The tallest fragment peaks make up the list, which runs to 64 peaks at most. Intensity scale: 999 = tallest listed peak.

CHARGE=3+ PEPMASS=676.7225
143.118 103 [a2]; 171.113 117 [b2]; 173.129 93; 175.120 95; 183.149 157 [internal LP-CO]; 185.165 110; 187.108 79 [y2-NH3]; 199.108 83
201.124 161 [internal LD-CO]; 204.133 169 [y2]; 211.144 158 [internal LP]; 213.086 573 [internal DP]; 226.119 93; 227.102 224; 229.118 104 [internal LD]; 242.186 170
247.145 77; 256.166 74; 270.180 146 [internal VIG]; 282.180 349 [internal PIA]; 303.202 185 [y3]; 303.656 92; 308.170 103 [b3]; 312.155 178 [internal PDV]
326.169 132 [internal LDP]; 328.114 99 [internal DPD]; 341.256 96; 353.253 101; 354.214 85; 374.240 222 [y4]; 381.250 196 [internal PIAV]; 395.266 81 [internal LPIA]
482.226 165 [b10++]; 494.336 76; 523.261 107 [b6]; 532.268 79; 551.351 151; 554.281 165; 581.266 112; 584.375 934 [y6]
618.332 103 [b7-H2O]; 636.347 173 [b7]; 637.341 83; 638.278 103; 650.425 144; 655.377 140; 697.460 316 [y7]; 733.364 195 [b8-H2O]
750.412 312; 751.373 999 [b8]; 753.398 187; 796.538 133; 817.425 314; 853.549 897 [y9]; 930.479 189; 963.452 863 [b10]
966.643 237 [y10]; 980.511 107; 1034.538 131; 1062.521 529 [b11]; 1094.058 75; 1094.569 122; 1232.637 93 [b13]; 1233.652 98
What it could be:
1. IGHGGTLDPDVIGVLPIAVGK (0.99)
Elemental formula: C92H154N24O27; Calculated monoisotopic mass: 2027.1415 Da; Error: +2.0 ppm; Cleavages seen: 14 of 20; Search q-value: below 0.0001; Species: Streptococcus mutans; Measured neutral mass: 2027.146 Da; Residues whose order the peaks leave open: I1-G2, G4-T6, P9-D10, P16-I17, G20-K21

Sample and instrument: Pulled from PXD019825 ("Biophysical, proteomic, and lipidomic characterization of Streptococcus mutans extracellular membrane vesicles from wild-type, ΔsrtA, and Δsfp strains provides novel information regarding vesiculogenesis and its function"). Sample species: Streptococcus mutans serotype C. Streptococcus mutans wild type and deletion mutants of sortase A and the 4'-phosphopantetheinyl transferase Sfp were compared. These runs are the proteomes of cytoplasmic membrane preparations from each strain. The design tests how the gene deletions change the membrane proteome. The peptides result from digestion with trypsin. MS/MS acquired on Q Exactive HF.